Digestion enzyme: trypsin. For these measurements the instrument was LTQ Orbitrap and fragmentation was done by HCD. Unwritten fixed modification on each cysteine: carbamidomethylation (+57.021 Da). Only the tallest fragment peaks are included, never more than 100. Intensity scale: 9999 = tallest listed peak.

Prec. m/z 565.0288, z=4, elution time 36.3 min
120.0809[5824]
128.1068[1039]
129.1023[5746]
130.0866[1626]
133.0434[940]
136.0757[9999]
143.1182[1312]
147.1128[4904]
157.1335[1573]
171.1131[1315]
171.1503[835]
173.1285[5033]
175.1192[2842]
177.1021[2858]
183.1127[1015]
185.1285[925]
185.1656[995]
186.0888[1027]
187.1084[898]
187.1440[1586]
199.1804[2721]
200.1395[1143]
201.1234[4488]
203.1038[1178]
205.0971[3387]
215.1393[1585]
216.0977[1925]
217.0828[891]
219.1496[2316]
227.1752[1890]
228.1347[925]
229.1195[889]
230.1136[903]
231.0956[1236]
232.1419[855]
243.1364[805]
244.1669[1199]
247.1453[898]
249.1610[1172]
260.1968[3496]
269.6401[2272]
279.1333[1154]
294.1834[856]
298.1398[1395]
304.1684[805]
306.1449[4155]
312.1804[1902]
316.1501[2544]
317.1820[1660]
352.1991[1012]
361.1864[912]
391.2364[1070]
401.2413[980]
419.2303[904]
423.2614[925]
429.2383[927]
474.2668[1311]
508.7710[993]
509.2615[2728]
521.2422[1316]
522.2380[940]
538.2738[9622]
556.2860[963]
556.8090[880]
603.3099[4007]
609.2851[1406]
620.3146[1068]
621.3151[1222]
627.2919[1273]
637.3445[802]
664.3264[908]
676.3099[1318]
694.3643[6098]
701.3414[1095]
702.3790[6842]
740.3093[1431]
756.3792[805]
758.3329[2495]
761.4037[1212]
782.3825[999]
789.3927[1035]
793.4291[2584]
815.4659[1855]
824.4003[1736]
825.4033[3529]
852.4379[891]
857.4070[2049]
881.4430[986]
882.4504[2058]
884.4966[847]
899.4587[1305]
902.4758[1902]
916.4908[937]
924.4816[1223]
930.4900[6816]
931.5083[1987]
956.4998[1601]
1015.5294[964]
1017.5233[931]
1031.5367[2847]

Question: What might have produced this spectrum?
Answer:
1. LTHMGSMVTNAGTYVGVPEHR - confident, 99%

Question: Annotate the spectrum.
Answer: {"136.0757": "immonium Y", "538.2738": "y(4)", "694.3643": "y(6)", "175.1192": "y(1)", "793.4291": "y(7)", "758.3329": "b(7)", "269.6401": "y(4)++", "857.4070": "b(8)", "312.1804": "y(2)", "956.4998": "y(8)", "187.1440": "a(2)", "215.1393": "b(2)", "609.2851": "b(6)-H2O", "521.2422": "y(4)-NH3", "627.2919": "b(6)", "620.3146": "y(5)-NH3", "352.1991": "b(3)", "419.2303": "int YVGV", "230.1136": "int AGT", "637.3445": "y(5)"}

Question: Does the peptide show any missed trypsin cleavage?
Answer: No missed sites.